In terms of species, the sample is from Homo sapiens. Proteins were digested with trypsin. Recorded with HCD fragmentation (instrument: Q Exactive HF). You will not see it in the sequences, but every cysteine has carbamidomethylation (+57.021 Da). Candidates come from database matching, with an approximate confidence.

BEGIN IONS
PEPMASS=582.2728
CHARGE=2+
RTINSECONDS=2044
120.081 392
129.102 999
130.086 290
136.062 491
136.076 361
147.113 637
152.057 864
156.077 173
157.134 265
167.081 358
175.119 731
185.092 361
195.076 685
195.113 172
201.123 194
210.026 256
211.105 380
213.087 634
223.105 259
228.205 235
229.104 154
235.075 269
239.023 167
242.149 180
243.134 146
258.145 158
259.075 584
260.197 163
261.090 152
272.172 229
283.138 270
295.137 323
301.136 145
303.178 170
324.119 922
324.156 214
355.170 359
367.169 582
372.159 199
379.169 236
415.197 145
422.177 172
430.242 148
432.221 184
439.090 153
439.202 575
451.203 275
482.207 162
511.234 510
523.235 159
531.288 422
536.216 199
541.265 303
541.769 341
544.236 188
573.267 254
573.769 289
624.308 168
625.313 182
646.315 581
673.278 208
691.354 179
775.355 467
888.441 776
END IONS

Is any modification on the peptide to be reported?
Yes, namely oxidation on M2.

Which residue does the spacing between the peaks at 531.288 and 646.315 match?
The residue matching the gap of 115.027 is aspartate (D), residue mass 115.027.

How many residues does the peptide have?
Its length is 9 residues.

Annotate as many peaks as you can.
175.119 = y1, 432.221 = y3, 531.288 = y4, 646.315 = y5, 775.355 = y6, 888.441 = y7, 415.197 = y3-NH3, 259.075 = b2-NH3, 372.159 = b3-NH3, 573.267 = precursor-H2O++, 573.769 = precursor-H2O++ isotope

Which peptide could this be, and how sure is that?
QM[Oxidation]LEDVQER
Estimated probability: 0.99
Other possibilities: nothing close

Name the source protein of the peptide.
Conserved oligomeric Golgi complex subunit 3 (COG3, Q96JB2), residues 455 to 463.